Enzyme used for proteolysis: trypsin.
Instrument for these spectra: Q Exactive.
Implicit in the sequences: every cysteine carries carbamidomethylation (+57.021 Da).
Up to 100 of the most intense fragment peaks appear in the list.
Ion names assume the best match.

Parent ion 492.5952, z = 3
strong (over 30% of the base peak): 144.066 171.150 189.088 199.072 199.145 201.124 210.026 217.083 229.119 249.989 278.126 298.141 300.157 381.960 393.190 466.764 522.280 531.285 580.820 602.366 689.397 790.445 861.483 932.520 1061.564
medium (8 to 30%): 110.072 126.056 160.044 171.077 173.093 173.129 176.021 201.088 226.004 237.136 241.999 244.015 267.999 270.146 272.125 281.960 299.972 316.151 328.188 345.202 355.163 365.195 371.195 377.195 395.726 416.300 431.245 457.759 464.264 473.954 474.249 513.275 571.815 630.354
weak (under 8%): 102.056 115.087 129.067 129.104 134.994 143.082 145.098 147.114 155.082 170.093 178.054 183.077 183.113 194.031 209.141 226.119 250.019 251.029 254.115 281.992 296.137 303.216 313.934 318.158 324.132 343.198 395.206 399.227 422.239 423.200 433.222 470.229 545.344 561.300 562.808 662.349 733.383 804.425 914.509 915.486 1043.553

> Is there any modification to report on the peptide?
No, none.

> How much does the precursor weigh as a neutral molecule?
1474.764 Da, i.e. (m/z − 1.00728) × 3.

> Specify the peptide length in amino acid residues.
The peptide has 14 residues.

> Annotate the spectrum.
y(1): 147.114
y(2): 303.216
y(3): 416.300
y(4): 545.344
y(5): 602.366
y(6): 689.397
y(6)^2: 345.202
y(7): 790.445
y(7)^2: 395.726
y(8): 861.483
y(8)^2: 431.245
y(9): 932.520
y(9)^2: 466.764
y(10): 1061.564
y(10)^2: 531.285
y(11)^2: 580.820
y(12)^2: 630.354
b(2): 217.083
b(3): 316.151
y(1)-18: 129.104
y(8)-18^2: 422.239
y(9)-18: 914.509
y(9)-17: 915.486
y(9)-18^2: 457.759
y(10)-18: 1043.553
y(10)-18^2: 522.280
y(11)-18^2: 571.815
b(2)-18: 199.072
b(3)-18: 298.141
a(2): 189.088
int AA-28: 115.087
int AA: 143.082
int AT-28: 145.098
int AT-18: 155.082
int VV-28: 171.150
int AT: 173.093
int TV-28: 173.129
int EA-18: 183.077
int TV-18: 183.113
int VV: 199.145
int EA: 201.088
int TV: 201.124
int VE: 229.119
int EAA-18: 254.115
int EAA: 272.125
int VEA: 300.157
int VVE: 328.188
int VEAA: 371.195
int VVEA: 399.227
immonium E: 102.056

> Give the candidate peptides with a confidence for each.
DTVVEAATSGELRK
P(correct): 0.99
Lower-ranked matches: none in contention

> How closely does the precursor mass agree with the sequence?
Referenced to the computed m/z of 492.5949, the error is +0.7 ppm.

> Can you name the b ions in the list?
b2 and b3.